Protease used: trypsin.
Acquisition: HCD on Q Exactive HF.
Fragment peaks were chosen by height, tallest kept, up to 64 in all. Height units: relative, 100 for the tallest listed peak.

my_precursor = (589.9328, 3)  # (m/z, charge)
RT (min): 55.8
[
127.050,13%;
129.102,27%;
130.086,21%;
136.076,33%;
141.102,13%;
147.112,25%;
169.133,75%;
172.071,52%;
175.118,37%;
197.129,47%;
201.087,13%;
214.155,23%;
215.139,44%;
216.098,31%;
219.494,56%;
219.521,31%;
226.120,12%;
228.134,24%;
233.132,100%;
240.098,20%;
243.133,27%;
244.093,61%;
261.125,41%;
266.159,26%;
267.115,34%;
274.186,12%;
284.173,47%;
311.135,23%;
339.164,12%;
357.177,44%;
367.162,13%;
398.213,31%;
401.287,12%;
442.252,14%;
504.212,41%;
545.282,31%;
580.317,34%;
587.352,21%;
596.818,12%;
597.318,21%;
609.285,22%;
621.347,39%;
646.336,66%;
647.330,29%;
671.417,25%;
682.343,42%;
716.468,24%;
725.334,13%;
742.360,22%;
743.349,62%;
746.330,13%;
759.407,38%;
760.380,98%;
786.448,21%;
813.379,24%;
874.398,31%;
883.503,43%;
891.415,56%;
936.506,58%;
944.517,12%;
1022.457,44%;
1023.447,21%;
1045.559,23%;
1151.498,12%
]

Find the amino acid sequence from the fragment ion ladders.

The uncharged mass of the precursor at m/z 589.9328 (3+) is 1766.777 Da.

The y ions, taken from the C-terminus, build up from water plus a proton (19.018):
y1 147.112: +128.094 = K
y2 284.173: +137.061 = H
y3 398.213: +114.040 = N
y4 545.282: +147.069 = F
y5 646.336: +101.054 = T
y6 760.380: +114.044 = N
y7 891.415: +131.035 = M
y8 1022.457: +131.042 = M
y9 1151.498: +129.041 = E
MH+ - last y ion: 616.29 = a gap, not read here

b-ion ladder, read starting at the N-terminus, from a single proton (1.007):
b2 261.125: +260.118 = a gap that fits L/I + M(+15.99), or P + Y (order open)
b4 504.212: +243.087 = a gap that fits D + Q, or E + N, or G + W (order open)
b6 746.330: +242.118 = a gap that fits E + L/I, or K + N, or N + Q (order open)

Between the cleavages of b 504.212 and y 1151.498, by the precursor mass: 113.08 = L/I

So far the sequence reads [260.118 Da][243.087 Da]LEMMNTFNHK, with masses in place of the unread parts. I and L are not distinguished.

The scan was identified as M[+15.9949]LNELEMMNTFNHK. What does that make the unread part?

Gap 260.118 -> M[+15.9949]L (260.119)
Gap 243.087 -> NE (243.086)
Its calculated mass is 1766.779 Da, and the precursor gives 1766.777.

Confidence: secure
Ion assignments: 129.102 y1-H2O, 130.086 y1-NH3, 147.112 y1, 197.129 b2-CH4SO, 233.132 a2, 261.125 b2, 266.159 y2-H2O, 284.173 y2, 339.164 internal LNE-H2O, 357.177 internal LNE, 398.213 y3, 504.212 b4, 545.282 y4, 646.336 y5, 682.343 b6-CH4SO, 742.360 y6-H2O, 743.349 y6-NH3, 746.330 b6, 760.380 y6, 813.379 b7-CH4SO, 874.398 y7-NH3, 891.415 y7, 1022.457 y8, 1151.498 y9